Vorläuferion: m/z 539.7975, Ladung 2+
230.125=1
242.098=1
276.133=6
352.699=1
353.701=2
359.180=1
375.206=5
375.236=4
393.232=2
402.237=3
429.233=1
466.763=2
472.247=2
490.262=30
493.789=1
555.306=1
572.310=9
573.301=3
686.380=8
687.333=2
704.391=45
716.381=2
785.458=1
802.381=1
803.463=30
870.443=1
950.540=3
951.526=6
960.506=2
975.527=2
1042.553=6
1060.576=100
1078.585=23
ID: QFVK[hydroxyisobutyryl]DSIR
Assignment confidence: probable, 90%
Modified residues: hydroxyisobutyrylation on K4
Formula: C48H79N13O15
Theoretical neutral mass: 1077.5819 Da
Precursor error: -1.3 ppm
Explained intensity: 58%
Bonds covered: 5 of 7
Measured neutral mass: 1077.580 Da
Ions assigned:
276.13  b2
352.70  y5^2
375.21  b3
375.24  y3
393.23  y6-18^2
402.24  y6^2
429.23  internal VK[hydroxyisobutyryl]D
466.76  y7-18^2
472.25  y4-18
490.26  y4
572.31  b4-17
686.38  y5-18
687.33  b5-17
704.39  y5
785.46  y6-18
803.46  y6
950.54  y7
1078.59  prec

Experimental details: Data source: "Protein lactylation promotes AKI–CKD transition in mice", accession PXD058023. The sample derives from Mus musculus. Experimental condition: material: kidney. Cleavage enzyme: trypsin. Data acquired on timsTOF Pro. Note that fragments of known charge are reported as if singly charged.